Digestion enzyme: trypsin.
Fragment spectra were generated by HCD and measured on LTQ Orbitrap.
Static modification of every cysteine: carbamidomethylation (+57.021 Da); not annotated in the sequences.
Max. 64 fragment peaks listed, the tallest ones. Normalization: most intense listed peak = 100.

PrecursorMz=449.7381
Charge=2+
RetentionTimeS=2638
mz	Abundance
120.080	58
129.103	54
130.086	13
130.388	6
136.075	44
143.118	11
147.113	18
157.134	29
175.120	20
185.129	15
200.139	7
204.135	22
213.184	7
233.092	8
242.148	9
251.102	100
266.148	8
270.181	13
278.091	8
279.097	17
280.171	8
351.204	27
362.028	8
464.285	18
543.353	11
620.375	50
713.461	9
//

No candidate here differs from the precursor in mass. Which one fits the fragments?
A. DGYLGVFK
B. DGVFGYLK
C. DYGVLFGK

C fits best. Totals of matched b and y ions: 1 for A, 1 for B and 6 for C.

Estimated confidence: 98%
Fragment assignments: 120.080 is immonium F, 129.103 is y1-H2O, 130.086 is y1-NH3, 136.075 is immonium Y, 147.113 is y1, 204.135 is y2, 251.102 is a2, 270.181 is internal GVL, 279.097 is b2, 351.204 is y3, 464.285 is y4, 620.375 is y6